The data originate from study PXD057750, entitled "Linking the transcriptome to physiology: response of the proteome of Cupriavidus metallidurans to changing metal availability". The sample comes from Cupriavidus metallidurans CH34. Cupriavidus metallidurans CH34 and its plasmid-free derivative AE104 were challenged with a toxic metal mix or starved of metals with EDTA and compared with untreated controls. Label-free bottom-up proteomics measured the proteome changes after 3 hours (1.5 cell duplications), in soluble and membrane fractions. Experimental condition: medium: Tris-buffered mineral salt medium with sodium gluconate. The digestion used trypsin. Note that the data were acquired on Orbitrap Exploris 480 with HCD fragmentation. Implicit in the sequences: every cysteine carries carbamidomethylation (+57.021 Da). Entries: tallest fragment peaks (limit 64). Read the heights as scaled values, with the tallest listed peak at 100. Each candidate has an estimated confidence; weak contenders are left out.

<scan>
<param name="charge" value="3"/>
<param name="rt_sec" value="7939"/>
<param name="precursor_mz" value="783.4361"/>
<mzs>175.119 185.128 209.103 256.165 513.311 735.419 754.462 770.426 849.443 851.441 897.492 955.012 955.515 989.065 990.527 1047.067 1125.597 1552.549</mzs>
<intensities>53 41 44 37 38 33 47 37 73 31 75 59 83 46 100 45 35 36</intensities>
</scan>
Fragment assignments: y(1) 175.119; internal LA 185.128; b(3) 256.165; y(4) 513.311; y(7) 754.462; y(17)^2+ 897.492; y(18)^2+ 955.012; y(18)^2+ M+1 955.515; y(19)^2+ 990.527; y(20)^2+ 1047.067
Best candidate: VGVLAN(deam)AADRIDGELVGALPQLR (probable)
Bond coverage: 7 of 22
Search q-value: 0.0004